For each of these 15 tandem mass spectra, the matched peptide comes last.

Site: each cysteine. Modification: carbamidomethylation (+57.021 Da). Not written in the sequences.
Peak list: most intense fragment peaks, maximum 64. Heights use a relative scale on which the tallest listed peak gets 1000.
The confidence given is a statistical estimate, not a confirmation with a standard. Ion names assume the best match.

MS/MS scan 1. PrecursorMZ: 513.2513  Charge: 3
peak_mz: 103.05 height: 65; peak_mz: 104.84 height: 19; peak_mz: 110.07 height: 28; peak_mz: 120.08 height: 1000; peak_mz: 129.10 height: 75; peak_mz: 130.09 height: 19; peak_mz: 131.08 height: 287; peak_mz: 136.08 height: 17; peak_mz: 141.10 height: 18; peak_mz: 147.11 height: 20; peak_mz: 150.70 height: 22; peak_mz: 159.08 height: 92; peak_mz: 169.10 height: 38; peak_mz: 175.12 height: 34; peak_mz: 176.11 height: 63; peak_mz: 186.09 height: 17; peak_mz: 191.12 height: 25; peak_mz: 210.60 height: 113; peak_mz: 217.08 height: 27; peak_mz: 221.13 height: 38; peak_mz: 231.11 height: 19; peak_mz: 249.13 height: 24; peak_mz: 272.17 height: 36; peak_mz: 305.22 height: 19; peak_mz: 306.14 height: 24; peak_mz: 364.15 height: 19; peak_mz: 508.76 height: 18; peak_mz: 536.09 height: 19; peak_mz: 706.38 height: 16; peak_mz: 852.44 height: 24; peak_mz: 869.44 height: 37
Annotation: 120.08 (Imm-F); 131.08 (a2); 141.10 (internal PA-CO); 159.08 (b2); 169.10 (internal PA); 175.12 (y1); 217.08 (internal TD); 221.13 (internal FT-CO); 231.11 (internal FT-H2O); 249.13 (internal FT); 272.17 (y2); 306.14 (b3); 364.15 (internal FTD); 508.76 (y9^2); 852.44 (y8-NH3); 869.44 (y8)
Putative peptide: SAFTDFPAESGRPR (90%)
Modifications: none
Precursor error: -0.0 ppm
Measured neutral mass: 1536.732 Da

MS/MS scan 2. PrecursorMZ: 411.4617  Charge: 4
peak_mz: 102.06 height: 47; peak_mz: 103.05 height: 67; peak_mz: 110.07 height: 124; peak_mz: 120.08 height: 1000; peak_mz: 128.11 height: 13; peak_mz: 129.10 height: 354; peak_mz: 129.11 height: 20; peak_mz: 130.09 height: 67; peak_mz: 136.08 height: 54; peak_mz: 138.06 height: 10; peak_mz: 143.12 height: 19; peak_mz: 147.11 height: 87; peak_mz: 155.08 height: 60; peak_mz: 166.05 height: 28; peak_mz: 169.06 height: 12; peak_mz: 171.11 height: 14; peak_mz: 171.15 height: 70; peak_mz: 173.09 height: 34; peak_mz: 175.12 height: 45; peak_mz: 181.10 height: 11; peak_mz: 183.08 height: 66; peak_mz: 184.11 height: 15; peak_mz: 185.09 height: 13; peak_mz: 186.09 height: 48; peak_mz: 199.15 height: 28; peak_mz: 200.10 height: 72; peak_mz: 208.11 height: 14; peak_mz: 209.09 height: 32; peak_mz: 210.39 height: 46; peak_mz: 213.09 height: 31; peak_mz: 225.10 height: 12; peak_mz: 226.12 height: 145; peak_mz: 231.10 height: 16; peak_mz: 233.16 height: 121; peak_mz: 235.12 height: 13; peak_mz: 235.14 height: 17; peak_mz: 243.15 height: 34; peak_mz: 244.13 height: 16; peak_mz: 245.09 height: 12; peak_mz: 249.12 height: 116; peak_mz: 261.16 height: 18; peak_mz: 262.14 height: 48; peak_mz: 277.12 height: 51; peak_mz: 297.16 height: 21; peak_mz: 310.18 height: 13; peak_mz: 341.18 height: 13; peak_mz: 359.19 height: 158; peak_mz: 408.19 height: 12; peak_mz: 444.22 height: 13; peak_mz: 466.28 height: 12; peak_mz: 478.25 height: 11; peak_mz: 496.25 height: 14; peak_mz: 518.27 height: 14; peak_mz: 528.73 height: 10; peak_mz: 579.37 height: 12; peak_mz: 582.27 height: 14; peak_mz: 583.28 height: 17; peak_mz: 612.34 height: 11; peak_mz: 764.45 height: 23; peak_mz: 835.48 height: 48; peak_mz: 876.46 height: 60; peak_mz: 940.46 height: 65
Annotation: 102.06 (Imm-E); 110.07 (Imm-H); 120.08 (Imm-F); 129.10 (y1-H2O); 130.09 (y1-NH3); 147.11 (y1); 185.09 (internal PD-CO); 213.09 (internal PD); 225.10 (internal SH); 233.16 (a2); 235.12 (internal HP); 243.15 (b2-H2O); 244.13 (y2-H2O); 245.09 (internal PM[+15.9949]); 249.12 (internal FE-CO); 261.16 (b2); 262.14 (y2); 277.12 (internal FE); 341.18 (y3-H2O); 359.19 (y3); 478.25 (y4-H2O); 496.25 (y4); 582.27 (internal PM[+15.9949]LSH); 583.28 (y5); 876.46 (y8-CH4SO); 940.46 (y8)
Putative peptide: IFEANKPM[+15.9949]LSHPDK (99%)
Modifications: oxidation on M8
Precursor error: -0.5 ppm
Measured neutral mass: 1641.818 Da

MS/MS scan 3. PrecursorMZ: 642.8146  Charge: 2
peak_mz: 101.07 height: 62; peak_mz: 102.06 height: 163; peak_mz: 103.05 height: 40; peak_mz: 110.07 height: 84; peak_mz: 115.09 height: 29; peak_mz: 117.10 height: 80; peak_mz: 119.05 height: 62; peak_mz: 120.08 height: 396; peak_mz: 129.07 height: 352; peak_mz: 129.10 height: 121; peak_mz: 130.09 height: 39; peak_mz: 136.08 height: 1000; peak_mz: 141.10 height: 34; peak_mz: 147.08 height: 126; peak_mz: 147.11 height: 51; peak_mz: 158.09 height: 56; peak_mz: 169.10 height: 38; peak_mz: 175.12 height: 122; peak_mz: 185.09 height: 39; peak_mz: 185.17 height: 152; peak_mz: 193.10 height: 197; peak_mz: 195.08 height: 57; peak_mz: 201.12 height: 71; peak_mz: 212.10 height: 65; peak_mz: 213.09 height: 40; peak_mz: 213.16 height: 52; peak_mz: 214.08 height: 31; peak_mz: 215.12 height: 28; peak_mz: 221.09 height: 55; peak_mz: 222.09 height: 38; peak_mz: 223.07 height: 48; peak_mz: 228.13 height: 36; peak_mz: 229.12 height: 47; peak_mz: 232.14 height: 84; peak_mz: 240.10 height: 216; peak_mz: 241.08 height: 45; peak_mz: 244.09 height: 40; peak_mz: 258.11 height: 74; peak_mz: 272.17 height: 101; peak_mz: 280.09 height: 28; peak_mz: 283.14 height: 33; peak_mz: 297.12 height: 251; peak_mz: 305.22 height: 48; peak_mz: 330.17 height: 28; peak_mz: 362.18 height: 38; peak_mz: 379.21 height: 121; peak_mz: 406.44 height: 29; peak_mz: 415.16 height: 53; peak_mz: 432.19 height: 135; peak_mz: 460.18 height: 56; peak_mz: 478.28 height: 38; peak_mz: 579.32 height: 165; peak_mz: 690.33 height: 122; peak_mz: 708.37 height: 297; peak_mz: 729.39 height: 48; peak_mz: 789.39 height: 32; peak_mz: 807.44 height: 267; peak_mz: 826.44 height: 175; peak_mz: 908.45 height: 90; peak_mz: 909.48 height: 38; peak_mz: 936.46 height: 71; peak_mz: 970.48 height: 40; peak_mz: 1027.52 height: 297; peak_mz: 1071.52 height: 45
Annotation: 101.07 (Imm-Q); 102.06 (a1); 120.08 (Imm-F); 136.08 (Imm-Y); 158.09 (y1-NH3); 175.12 (y1); 193.10 (internal GY-CO); 201.12 (internal TV); 215.12 (y2-NH3); 221.09 (internal GY); 229.12 (internal VE); 232.14 (y2); 240.10 (b2-H2O); 241.08 (b2-NH3); 258.11 (b2); 297.12 (b3-H2O); 330.17 (internal VET); 362.18 (y3-NH3); 379.21 (y3); 460.18 (b4-H2O); 478.28 (y4); 579.32 (y5); 708.37 (y6); 807.44 (y7); 970.48 (y8); 1027.52 (y9)
Putative peptide: EQGYVETVFGR (99%)
Modifications: none
Precursor error: +0.0 ppm
Measured neutral mass: 1283.615 Da

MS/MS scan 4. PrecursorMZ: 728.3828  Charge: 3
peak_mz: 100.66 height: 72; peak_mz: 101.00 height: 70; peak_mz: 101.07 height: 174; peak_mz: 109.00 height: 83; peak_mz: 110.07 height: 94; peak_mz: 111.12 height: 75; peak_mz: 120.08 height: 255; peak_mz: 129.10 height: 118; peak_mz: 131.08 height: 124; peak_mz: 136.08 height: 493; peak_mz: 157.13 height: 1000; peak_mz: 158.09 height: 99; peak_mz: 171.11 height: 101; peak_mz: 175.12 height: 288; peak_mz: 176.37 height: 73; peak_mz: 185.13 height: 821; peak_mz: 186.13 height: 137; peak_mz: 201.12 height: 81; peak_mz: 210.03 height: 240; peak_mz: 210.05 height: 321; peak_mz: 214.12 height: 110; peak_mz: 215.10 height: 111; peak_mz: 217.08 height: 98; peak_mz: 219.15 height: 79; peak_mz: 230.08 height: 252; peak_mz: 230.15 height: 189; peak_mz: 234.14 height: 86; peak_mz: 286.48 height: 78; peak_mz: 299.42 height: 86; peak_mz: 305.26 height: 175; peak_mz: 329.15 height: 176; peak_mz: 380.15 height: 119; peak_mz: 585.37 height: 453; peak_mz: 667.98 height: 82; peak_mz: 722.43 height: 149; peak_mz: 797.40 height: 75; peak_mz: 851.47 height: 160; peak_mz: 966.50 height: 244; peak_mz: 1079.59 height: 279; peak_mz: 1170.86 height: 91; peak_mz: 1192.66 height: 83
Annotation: 110.07 (Imm-H); 136.08 (Imm-Y); 157.13 (a2); 158.09 (y1-NH3); 175.12 (y1); 185.13 (b2); 186.13 (internal NV-CO); 201.12 (internal VT); 214.12 (internal NV); 215.10 (internal VD); 217.08 (internal TD); 230.08 (internal DN); 329.15 (internal VDN); 380.15 (internal TDY); 585.37 (y5); 722.43 (y6); 851.47 (y7); 966.50 (y8); 1079.59 (y9); 1192.66 (y10)
Putative peptide: ALVDNVTDYLLDEHPTLVR (90%)
Modifications: none
Precursor error: -0.2 ppm
Measured neutral mass: 2182.127 Da

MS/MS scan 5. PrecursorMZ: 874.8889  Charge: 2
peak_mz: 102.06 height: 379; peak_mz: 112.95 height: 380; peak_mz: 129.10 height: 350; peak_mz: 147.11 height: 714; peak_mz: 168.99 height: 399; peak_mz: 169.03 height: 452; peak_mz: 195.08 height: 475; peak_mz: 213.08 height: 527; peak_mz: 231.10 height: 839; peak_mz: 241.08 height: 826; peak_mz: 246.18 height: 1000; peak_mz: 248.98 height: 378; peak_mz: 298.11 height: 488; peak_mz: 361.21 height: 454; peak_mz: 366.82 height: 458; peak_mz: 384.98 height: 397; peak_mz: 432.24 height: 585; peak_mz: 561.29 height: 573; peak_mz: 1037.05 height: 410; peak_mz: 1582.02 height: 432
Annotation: 102.06 (a1); 129.10 (y1-H2O); 147.11 (y1); 231.10 (a2); 241.08 (b2-H2O); 246.18 (y2); 298.11 (b3-H2O); 361.21 (y3); 432.24 (y4); 561.29 (y5)
Putative peptide: EEGDDDTLEAIEADVK (90%)
Modifications: none
Precursor error: -0.2 ppm
Measured neutral mass: 1747.763 Da

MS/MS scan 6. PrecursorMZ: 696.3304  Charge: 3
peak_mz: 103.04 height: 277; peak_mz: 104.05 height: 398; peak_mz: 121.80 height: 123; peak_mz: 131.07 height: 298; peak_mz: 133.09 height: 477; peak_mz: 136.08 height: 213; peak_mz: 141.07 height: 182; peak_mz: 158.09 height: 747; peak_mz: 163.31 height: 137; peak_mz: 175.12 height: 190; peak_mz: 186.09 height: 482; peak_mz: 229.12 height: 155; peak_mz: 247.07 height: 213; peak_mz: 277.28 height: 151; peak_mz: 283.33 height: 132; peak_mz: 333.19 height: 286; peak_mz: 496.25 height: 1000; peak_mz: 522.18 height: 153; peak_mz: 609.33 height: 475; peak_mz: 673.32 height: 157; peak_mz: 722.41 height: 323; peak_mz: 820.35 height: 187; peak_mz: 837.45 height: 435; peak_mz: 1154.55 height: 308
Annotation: 104.05 (Imm-M); 136.08 (Imm-Y); 158.09 (a2); 175.12 (y1); 186.09 (b2); 229.12 (internal ID); 247.07 (internal MD); 333.19 (y3); 496.25 (y4); 609.33 (y5); 722.41 (y6); 820.35 (b8); 837.45 (y7); 1154.55 (y10)
Putative peptide: NATDSAM[+15.9949]IIDAMDLLYTGR (98%)
Modifications: oxidation on M7
Precursor error: -0.8 ppm
Measured neutral mass: 2085.969 Da

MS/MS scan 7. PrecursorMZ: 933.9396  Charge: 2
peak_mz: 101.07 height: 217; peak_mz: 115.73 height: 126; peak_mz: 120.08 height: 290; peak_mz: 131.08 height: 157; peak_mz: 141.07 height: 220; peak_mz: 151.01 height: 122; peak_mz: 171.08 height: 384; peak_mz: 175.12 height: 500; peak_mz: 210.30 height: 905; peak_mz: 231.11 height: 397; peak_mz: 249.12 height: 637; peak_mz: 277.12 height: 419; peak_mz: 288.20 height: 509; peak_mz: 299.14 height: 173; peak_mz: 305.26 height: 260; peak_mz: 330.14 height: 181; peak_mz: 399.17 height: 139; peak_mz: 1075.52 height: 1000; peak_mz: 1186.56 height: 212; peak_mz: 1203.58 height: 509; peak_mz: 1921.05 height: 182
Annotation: 101.07 (Imm-Q); 120.08 (Imm-F); 175.12 (y1); 249.12 (a2); 277.12 (b2); 288.20 (y2); 330.14 (b3-H2O); 1075.52 (y9); 1186.56 (y10-NH3); 1203.58 (y10)
Putative peptide: EFASTQQGTEEELELR (90%)
Modifications: none
Precursor error: +0.2 ppm
Measured neutral mass: 1865.865 Da

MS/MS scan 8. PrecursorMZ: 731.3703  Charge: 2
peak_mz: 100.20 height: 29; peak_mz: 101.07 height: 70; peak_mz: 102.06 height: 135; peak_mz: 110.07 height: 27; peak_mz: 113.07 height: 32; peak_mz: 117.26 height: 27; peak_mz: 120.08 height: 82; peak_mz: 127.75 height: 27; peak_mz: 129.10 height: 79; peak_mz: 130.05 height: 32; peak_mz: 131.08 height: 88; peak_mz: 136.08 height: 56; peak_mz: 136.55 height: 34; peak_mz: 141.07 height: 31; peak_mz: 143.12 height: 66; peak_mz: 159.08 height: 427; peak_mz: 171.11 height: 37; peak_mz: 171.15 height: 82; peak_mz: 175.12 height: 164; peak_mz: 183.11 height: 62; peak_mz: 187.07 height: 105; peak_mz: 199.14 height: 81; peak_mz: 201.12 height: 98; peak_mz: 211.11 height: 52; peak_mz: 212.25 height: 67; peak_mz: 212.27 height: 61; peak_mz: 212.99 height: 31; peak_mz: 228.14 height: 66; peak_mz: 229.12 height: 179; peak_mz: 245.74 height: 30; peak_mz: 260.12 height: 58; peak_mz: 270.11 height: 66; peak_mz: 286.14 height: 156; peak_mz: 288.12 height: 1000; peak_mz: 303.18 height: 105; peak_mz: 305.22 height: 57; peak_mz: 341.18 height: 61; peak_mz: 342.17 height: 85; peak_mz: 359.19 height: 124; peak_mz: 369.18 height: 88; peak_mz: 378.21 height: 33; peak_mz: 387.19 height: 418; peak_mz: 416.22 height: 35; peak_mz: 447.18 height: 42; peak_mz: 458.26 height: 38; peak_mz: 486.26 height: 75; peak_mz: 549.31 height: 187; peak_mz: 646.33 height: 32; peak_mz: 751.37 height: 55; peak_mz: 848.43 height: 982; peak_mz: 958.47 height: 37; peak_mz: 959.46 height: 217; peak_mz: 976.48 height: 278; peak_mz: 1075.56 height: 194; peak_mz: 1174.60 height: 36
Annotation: 101.07 (Imm-Q); 102.06 (Imm-E); 120.08 (Imm-F); 131.08 (a2); 141.07 (b2-H2O); 159.08 (b2); 171.15 (internal VV-CO); 175.12 (y1); 187.07 (internal GE); 199.14 (internal VV); 201.12 (internal EV-CO); 211.11 (internal EV-H2O); 228.14 (internal VQ); 229.12 (internal EV); 260.12 (a3); 270.11 (b3-H2O); 286.14 (internal GEV); 288.12 (b3); 303.18 (y3); 359.19 (a4); 369.18 (b4-H2O); 387.19 (b4); 447.18 (internal PSDF); 458.26 (a5); 486.26 (b5); 549.31 (y5); 646.33 (y6-H2O); 751.37 (y7); 848.43 (y8); 958.47 (y9-H2O); 959.46 (y9-NH3); 976.48 (y9); 1075.56 (y10)
Putative peptide: TGEVVQPSDFVGAR (99%)
Modifications: none
Precursor error: +0.1 ppm
Measured neutral mass: 1460.726 Da

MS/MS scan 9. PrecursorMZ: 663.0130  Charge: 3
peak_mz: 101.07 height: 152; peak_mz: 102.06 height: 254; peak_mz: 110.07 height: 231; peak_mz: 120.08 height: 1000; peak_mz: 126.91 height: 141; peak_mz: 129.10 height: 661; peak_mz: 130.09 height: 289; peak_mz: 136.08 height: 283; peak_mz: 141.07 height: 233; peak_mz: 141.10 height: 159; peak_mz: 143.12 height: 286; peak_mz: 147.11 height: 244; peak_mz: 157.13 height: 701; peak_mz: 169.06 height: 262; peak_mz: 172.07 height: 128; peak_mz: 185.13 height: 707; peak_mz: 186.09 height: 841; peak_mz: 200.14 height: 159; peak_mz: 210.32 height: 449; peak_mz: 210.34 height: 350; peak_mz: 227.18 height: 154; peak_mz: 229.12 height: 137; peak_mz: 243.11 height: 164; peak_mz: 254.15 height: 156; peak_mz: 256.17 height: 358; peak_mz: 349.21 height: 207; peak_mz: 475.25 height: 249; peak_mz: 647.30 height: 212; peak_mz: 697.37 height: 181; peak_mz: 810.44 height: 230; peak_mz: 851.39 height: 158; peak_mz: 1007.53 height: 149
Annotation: 101.07 (Imm-Q); 120.08 (Imm-F); 129.10 (y1-H2O); 130.09 (y1-NH3); 147.11 (y1); 157.13 (a2); 172.07 (internal NG); 185.13 (b2); 186.09 (internal QG); 200.14 (y2-H2O); 227.18 (internal II); 229.12 (y5-H2O^2); 243.11 (internal GAN); 256.17 (b3); 475.25 (y5); 647.30 (y7); 697.37 (b8); 810.44 (b9); 851.39 (y9)
Putative peptide: ALAAQGANIIVNGFGDADAAK (90%)
Modifications: none
Precursor error: +0.1 ppm
Measured neutral mass: 1986.017 Da

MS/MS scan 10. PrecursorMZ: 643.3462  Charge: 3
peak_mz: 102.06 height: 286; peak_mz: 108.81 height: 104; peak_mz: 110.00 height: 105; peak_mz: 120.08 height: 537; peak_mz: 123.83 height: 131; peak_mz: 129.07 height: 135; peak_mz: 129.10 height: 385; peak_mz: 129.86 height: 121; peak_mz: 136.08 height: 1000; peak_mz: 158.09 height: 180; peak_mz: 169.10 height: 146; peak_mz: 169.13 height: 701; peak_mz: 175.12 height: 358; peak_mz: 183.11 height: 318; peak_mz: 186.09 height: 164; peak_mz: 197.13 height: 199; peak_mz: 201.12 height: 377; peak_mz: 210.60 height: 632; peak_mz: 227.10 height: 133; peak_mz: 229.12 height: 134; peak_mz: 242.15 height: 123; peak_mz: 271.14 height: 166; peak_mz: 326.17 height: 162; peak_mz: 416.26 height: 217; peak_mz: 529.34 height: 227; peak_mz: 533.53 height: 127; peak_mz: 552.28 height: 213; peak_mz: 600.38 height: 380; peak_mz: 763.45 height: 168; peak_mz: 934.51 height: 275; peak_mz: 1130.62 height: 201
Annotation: 102.06 (a1); 136.08 (Imm-Y); 158.09 (y1-NH3); 169.13 (internal PV-CO); 175.12 (y1); 186.09 (internal NA); 197.13 (internal PV); 201.12 (a2); 227.10 (internal EP); 229.12 (b2); 242.15 (internal IQ); 271.14 (internal GVN); 326.17 (internal VEP); 416.26 (y3); 529.34 (y4); 552.28 (b6-H2O); 600.38 (y5); 763.45 (y6); 934.51 (y8); 1130.62 (y10)
Putative peptide: EVGVNAVEPVGNYAIQIR (90%)
Modifications: none
Precursor error: +0.2 ppm
Measured neutral mass: 1927.017 Da

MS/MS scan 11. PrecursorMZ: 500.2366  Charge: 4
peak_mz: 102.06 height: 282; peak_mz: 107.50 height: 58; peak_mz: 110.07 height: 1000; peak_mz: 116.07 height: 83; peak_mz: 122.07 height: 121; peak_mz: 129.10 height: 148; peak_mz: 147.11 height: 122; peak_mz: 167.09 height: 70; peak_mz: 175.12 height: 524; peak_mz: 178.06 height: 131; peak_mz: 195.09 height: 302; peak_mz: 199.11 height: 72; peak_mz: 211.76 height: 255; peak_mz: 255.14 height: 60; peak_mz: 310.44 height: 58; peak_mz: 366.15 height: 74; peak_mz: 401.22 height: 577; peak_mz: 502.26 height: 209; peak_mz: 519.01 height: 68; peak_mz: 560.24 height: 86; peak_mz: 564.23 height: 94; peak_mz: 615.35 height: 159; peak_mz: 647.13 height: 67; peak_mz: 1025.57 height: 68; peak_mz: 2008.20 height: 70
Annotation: 102.06 (Imm-E); 110.07 (Imm-H); 167.09 (a2); 175.12 (y1); 195.09 (b2); 199.11 (internal TP); 401.22 (y3); 502.26 (y4); 560.24 (b5); 615.35 (y5)
Putative peptide: GHNNHM[+15.9949]PAHEEILTPER (90%)
Modifications: oxidation on M6
Precursor error: -0.0 ppm
Measured neutral mass: 1996.917 Da

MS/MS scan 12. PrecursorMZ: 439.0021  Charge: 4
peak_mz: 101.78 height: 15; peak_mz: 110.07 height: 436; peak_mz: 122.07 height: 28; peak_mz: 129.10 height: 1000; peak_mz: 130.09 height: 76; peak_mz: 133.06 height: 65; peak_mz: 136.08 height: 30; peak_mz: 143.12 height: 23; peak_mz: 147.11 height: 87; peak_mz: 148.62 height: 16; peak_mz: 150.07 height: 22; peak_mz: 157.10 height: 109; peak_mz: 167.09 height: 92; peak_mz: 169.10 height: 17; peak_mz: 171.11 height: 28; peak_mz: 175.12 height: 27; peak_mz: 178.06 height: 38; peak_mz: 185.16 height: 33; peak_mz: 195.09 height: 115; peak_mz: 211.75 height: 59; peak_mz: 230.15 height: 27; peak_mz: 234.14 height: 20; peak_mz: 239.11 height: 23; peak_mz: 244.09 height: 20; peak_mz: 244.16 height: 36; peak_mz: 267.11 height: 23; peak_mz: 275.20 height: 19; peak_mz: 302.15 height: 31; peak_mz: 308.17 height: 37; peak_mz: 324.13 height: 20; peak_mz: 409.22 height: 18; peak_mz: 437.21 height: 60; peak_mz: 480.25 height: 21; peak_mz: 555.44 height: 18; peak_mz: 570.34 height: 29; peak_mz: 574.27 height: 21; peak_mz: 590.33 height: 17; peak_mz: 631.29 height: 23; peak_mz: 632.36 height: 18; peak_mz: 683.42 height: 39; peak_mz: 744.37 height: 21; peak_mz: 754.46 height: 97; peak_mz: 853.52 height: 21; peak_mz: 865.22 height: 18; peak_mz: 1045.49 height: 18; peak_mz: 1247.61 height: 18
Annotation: 110.07 (Imm-H); 129.10 (a2); 130.09 (y1-NH3); 143.12 (internal LG-CO); 147.11 (y1); 157.10 (b2); 167.09 (internal GH-CO); 171.11 (internal LG); 195.09 (internal GH); 230.15 (internal TK); 239.11 (internal HT); 267.11 (internal HE); 275.20 (y2); 308.17 (internal LGH); 324.13 (internal GHE); 409.22 (internal LGHT); 437.21 (internal LGHE); 570.34 (y5); 683.42 (y6); 754.46 (y7); 853.52 (y8)
Putative peptide: GVLGHELGHVALGHTKK (90%)
Modifications: none
Precursor error: -0.1 ppm
Measured neutral mass: 1751.979 Da

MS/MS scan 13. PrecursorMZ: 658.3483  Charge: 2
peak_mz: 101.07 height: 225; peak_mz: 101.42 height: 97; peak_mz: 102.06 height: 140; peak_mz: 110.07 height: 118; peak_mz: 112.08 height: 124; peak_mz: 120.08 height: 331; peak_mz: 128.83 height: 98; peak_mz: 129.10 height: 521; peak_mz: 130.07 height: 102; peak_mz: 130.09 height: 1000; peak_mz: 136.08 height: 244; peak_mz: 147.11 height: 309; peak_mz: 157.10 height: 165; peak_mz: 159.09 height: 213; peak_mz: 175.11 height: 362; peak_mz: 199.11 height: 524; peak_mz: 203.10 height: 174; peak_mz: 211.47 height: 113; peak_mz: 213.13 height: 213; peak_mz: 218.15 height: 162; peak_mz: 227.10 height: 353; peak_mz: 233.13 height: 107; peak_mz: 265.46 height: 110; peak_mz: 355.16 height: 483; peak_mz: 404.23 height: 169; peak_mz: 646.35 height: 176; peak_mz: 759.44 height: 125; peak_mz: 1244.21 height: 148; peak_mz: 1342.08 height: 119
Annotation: 101.07 (Imm-Q); 102.06 (Imm-E); 129.10 (y1-H2O); 130.09 (y1-NH3); 147.11 (y1); 159.09 (Imm-W); 175.11 (a2); 203.10 (b2); 218.15 (y2); 355.16 (internal PEQ); 404.23 (y3); 646.35 (y5); 759.44 (y6)
Putative peptide: TTPEQIIEWAK (99%)
Modifications: none
Precursor error: +0.1 ppm
Measured neutral mass: 1314.682 Da

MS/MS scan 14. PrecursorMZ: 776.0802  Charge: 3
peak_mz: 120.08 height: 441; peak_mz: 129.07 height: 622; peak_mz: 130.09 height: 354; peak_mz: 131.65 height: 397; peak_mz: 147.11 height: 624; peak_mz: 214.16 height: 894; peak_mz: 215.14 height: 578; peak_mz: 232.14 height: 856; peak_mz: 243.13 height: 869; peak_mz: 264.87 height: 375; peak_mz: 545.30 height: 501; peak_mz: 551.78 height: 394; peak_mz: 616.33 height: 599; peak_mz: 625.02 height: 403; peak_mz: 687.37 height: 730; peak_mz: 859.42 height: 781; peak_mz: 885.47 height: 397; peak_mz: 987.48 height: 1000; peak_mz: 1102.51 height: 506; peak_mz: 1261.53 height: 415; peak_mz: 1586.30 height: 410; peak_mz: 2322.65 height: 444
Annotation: 129.07 (internal GA); 215.14 (a2); 232.14 (y2); 243.13 (b2); 545.30 (y5); 616.33 (y6); 687.37 (y7); 859.42 (y9); 885.47 (b8); 987.48 (y11); 1102.51 (y12)
Putative peptide: IEIGKENTIIIDGAGDAAAIEGR (90%)
Modifications: none
Precursor error: +0.5 ppm
Measured neutral mass: 2325.219 Da

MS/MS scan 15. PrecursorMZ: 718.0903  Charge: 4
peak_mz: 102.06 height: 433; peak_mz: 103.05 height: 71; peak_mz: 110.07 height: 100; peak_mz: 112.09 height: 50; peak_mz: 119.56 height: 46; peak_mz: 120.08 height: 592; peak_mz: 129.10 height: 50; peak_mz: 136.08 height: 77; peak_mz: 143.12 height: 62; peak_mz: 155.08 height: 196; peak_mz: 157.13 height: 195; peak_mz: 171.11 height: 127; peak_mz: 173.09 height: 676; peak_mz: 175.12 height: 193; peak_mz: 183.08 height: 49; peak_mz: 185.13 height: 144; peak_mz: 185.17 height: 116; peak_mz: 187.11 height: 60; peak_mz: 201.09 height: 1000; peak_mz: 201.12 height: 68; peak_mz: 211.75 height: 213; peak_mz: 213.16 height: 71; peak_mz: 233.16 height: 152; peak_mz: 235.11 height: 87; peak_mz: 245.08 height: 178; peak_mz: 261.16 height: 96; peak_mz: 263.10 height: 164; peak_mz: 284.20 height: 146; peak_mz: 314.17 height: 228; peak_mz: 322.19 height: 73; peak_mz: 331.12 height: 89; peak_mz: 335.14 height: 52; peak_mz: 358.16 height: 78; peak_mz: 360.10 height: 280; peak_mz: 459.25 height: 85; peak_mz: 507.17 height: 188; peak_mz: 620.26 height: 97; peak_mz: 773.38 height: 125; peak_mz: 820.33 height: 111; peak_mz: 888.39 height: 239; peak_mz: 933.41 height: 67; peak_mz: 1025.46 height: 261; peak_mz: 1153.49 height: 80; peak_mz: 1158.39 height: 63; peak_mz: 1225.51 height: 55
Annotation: 102.06 (Imm-E); 110.07 (Imm-H); 112.09 (Imm-R-NH3); 120.08 (Imm-F); 143.12 (internal VA-CO); 157.13 (internal AI-CO); 171.11 (internal VA); 173.09 (a2); 175.12 (y1); 185.13 (internal AI); 185.17 (internal IV-CO); 187.11 (internal VS); 201.09 (b2); 213.16 (internal IV); 233.16 (internal IF-CO); 235.11 (internal FD-CO); 245.08 (internal DE); 261.16 (internal IF); 263.10 (internal FD); 284.20 (internal IVA); 314.17 (b3); 322.19 (y2); 331.12 (internal SNE); 358.16 (internal EDI); 360.10 (internal DED); 459.25 (y3); 507.17 (internal FDED); 773.38 (y6); 820.33 (b7); 888.39 (y7); 933.41 (b8); 1025.46 (y8); 1153.49 (y9)
Putative peptide: AEIFDEDIVAIVSNEAQHDANEHFR (90%)
Modifications: none
Precursor error: +0.2 ppm
Measured neutral mass: 2868.332 Da

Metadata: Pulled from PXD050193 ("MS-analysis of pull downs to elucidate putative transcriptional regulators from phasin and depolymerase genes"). The sample was sourced from Cupriavidus necator H16. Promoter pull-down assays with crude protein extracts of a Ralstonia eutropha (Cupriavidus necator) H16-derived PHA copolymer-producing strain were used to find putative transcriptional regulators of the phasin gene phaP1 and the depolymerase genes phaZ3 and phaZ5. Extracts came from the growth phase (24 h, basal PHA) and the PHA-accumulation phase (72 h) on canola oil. Biotinylated promoter DNA on streptavidin magnetic beads pulled down proteins from French-press lysates. Eluates were separated by SDS-PAGE, then in-gel reduced, alkylated and trypsin-digested, and desalted on C18 StageTips. Analysis used a 50 cm C18 nanoLC column on a Q Exactive HF, DDA top10 HCD. Digest: trypsin. The peptides were measured on Q Exactive HF. Charge deconvolution was applied to those fragments whose charge was readable.